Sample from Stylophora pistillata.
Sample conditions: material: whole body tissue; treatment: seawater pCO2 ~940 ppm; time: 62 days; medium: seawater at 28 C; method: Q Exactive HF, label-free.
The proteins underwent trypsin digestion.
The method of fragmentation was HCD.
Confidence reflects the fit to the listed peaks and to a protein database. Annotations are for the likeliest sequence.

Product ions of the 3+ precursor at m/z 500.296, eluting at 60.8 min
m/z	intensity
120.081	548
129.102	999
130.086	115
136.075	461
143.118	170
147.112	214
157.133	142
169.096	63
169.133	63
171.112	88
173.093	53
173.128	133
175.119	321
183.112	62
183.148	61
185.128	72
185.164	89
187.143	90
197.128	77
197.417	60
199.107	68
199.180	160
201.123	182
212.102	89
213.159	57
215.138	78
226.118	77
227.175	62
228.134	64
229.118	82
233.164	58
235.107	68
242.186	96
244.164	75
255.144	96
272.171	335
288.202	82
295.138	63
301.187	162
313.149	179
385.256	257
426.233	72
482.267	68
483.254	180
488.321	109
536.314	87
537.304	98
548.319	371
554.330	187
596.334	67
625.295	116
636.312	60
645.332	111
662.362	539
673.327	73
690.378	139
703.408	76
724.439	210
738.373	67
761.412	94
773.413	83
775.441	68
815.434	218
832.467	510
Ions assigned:
175.119 → y1 +R
272.171 → y2 +P
385.256 → y3 +L
548.319 → y4 +Y
662.362 → y5 +N
775.441 → y6 +L
832.467 → y7 +G
242.186 → b2 +KI
554.330 → b5 +PNT
724.439 → b7 +LG
255.144 → y2-NH3
645.332 → y5-NH3
815.434 → y7-NH3
536.314 → b5-H2O
537.304 → b5-NH3
143.118 → internal-LG-CO
171.112 → internal-LG
187.143 → internal-TL-CO
197.128 → internal-TL-H2O
212.102 → internal-PN
215.138 → internal-TL
228.134 → internal-LN
295.138 → internal-PNT-H2O
313.149 → internal-PNT
426.233 → internal-IPNT
483.254 → internal-PNTLG
136.075 → Y immonium
Best candidate: KIPNTLGLNYLPR (prob. 99%)
Modifications: none | Elemental formula: C69H115N19O18 | Monoisotopic mass: 1497.8667 Da | Explained intensity: 52% | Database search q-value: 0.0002 | Source protein: Glutamate carboxypeptidase 2 (Folh1, A0A2B4SNS7) | Species: Stylophora pistillata